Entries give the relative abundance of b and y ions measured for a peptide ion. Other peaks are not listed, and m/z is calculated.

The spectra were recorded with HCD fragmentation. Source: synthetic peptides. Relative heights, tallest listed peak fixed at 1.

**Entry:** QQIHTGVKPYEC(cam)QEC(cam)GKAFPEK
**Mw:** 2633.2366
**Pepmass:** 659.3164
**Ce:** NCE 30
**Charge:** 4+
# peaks
147.1128, 0.24 "y1+"
304.6612, 0.05 "b5++"
373.2082, 0.38 "y3+"
388.7187, 0.04 "y7++"
468.7340, 0.09 "y8++"
495.2800, 0.04 "b9++"
507.2674, 0.15 "b4+"
520.2766, 0.09 "y4+"
581.5886, 0.51 "y14+++"
591.3137, 0.10 "y5+"
608.3151, 0.07 "b5+"
624.2869, 0.13 "y15+++"
641.3329, 0.19 "b11++"
665.3365, 0.19 "b6+"
676.3169, 0.04 "y17+++"
677.2999, 0.09 "y11++"
705.6631, 0.08 "b18+++"
709.9995, 0.06 "y18+++"
719.4086, 0.04 "y6+"
721.3483, 0.06 "b12++"
741.8212, 0.13 "y12++"
754.6859, 0.18 "b19+++"
755.6857, 0.08 "y19+++"
764.4050, 0.70 "b7+"
776.4301, 0.17 "y7+"
785.3776, 0.08 "b13++"
823.3529, 0.13 "y13++"
830.0510, 0.13 "b21+++"
836.0667, 0.05 "y21+++"
849.8989, 0.10 "b14++"
871.8793, 1.00 "y14++"
892.4999, 0.14 "b8+"
935.9268, 0.08 "y15++"
936.4608, 0.22 "y8+"
1013.9717, 0.06 "y17++"
1064.4955, 0.05 "y18++"
1065.5034, 0.10 "y9+"
1353.5925, 0.04 "y11+"

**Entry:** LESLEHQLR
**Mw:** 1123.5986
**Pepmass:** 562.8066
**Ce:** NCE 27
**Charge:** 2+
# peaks
175.1190, 0.10 "y1+"
243.1339, 0.43 "b2+"
277.1639, 0.05 "y4++"
288.2030, 0.09 "y2+"
330.1660, 0.23 "b3+"
341.6852, 0.02 "y5++"
398.2272, 0.08 "y6++"
416.2616, 0.17 "y3+"
441.7432, 1.00 "y7++"
443.2500, 0.02 "b4+"
506.2645, 0.39 "y8++"
553.3205, 0.47 "y4+"
572.2926, 0.04 "b5+"
682.3631, 0.49 "y5+"
709.3515, 0.07 "b6+"
795.4471, 0.16 "y6+"
837.4101, 0.04 "b7+"
882.4792, 0.90 "y7+"
950.4942, 0.05 "b8+"
1011.5218, 0.14 "y8+"

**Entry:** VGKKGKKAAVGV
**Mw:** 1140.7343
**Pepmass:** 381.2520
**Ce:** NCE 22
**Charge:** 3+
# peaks
118.0863, 0.21 "y1+"
157.0972, 0.12 "b2+"
175.1077, 0.24 "y2+"
434.7900, 0.26 "b9++"
484.3242, 0.63 "b10++"
512.8349, 0.96 "b11++"
521.8402, 1.00 "y11++"

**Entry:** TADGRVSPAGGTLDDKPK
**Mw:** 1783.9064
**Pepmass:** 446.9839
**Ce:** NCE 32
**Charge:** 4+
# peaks
147.1128, 0.25 "y1+"
173.0921, 0.38 "b2+"
244.1656, 0.53 "y2+"
301.6609, 0.05 "y5++"
344.1747, 0.06 "b7++"
358.2029, 0.22 "y6++"
366.8645, 0.08 "y11+++"
372.2605, 0.23 "y3+"
392.7010, 0.09 "b8++"
408.7267, 0.05 "y7++"
428.2196, 0.12 "b9++"
437.2375, 0.12 "y8++"
456.7303, 0.22 "b10++"
485.2411, 0.08 "b11++"
487.2875, 0.28 "y4+"
538.2812, 0.07 "y16+++"
549.7931, 0.06 "y11++"
602.3144, 1.00 "y5+"
687.3420, 0.15 "b7+"
715.3985, 0.47 "y6+"
816.4462, 0.12 "y7+"
855.4319, 0.13 "b9+"
930.4891, 0.23 "y9+"
969.4749, 0.15 "b11+"
1001.5262, 0.09 "y10+"

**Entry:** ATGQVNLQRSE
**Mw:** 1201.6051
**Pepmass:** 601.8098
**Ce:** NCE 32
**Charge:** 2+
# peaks
148.0604, 0.02 "y1+"
173.0921, 0.28 "b2+"
230.1135, 0.01 "b3+"
235.0925, 0.06 "y2+"
358.1721, 0.15 "b4+"
373.6932, 0.01 "y6++"
391.1936, 0.25 "y3+"
423.2274, 0.02 "y7++"
457.2405, 0.05 "b5+"
484.7672, 0.01 "b9++"
487.2567, 0.01 "y8++"
515.7675, 0.02 "y9++"
519.2521, 0.38 "y4+"
528.2833, 0.01 "b10++"
566.2913, 0.02 "y10++"
571.2834, 0.02 "b6+"
632.3362, 0.28 "y5+"
684.3675, 0.02 "b7+"
746.3792, 1.00 "y6+"
812.4261, 0.01 "b8+"
845.4476, 0.64 "y7+"
968.5272, 0.02 "b9+"
973.5061, 0.06 "y8+"
1030.5276, 0.38 "y9+"
1055.5592, 0.01 "b10+"
1131.5753, 0.01 "y10+"

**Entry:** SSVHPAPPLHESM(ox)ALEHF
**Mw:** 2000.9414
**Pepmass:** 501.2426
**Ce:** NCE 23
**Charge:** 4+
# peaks
166.0863, 0.02 "y1+"
175.0713, 0.26 "b2+"
206.1030, 0.01 "b4++"
254.6293, 0.02 "b5++"
273.1396, 0.01 "y4++"
290.1479, 0.34 "b6++"
303.1452, 0.07 "y2+"
338.6743, 0.06 "b7++"
341.8505, 0.02 "b10+++"
382.1758, 0.02 "y6++"
384.8647, 0.03 "b11+++"
387.2007, 0.01 "b8++"
411.1987, 0.15 "b4+"
413.8754, 0.05 "b12+++"
425.6918, 0.01 "y7++"
432.1878, 0.11 "y3+"
442.8764, 0.01 "y11+++"
462.8872, 0.06 "b13+++"
475.2273, 0.40 "y12+++"
486.5663, 0.01 "b14+++"
508.2514, 0.03 "b5+"
531.2573, 0.27 "y14+++"
545.2719, 0.09 "y4+"
558.7426, 0.05 "y9++"
576.7935, 0.02 "b11++"
576.9436, 0.16 "y15+++"
579.2885, 0.35 "b6+"
609.9664, 0.74 "y16+++"
612.9614, 0.03 "b17+++"
615.2846, 0.04 "y10++"
616.3090, 0.10 "y5+"
620.3094, 0.06 "b12++"
638.9771, 0.79 "y17+++"
663.8110, 0.46 "y11++"
676.3413, 0.01 "b7+"
693.8271, 0.10 "b13++"
712.3373, 1.00 "y12++"
729.3457, 0.16 "b14++"
747.8559, 0.02 "y13++"
763.3444, 0.02 "y6+"
796.3823, 0.63 "y14++"
850.3763, 0.05 "y7+"
979.4189, 0.02 "y8+"
1116.4779, 0.01 "y9+"